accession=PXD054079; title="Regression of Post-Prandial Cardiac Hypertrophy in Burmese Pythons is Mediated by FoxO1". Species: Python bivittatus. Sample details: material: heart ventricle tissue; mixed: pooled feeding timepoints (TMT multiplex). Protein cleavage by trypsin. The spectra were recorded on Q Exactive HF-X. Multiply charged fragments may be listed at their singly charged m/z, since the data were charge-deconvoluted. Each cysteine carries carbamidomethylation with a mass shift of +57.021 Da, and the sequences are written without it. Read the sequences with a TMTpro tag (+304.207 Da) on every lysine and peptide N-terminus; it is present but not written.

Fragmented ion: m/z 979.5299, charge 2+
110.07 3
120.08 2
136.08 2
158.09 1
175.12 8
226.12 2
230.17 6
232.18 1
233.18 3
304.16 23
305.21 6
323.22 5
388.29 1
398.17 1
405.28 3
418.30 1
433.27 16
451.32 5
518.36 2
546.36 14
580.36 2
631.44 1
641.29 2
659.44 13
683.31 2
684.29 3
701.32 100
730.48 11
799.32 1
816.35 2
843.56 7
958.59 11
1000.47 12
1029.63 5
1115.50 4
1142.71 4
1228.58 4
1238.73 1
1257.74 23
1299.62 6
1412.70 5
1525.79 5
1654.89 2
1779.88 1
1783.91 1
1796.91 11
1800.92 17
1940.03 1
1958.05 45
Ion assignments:
ion	m/z
y1	175.12
y2	304.16
y6	701.32
y7	816.35
y9	1000.47
y10	1115.50
y11	1228.58
y12	1299.62
y13	1412.70
y14	1525.79
b1	433.27
b2	546.36
b3	659.44
b4	730.48
b5	843.56
b6	958.59
b7	1029.63
b8	1142.71
b9	1257.74
b13	1654.89
y1-NH3	158.09
y6-H2O	683.31
y6-NH3	684.29
y7-NH3	799.32
a1	405.28
a2	518.36
a3	631.44
p	1958.05
internal PQ	226.12
internal DPQG	398.17
cleaved tag	305.21
Leading candidate: QLLALDAIDPQGDER
P(correct): 99%
Modified residues: only the fixed ones
Theoretical neutral mass: 1957.0441 Da
Matched intensity: 84%
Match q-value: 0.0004
From protein: BAG family molecular chaperone regulator 5 (BAG5, A0A9F2N3A5)
Taxon: Python bivittatus
Neutral mass: 1957.045 Da
Order not fixed by the main ion series: P10-D13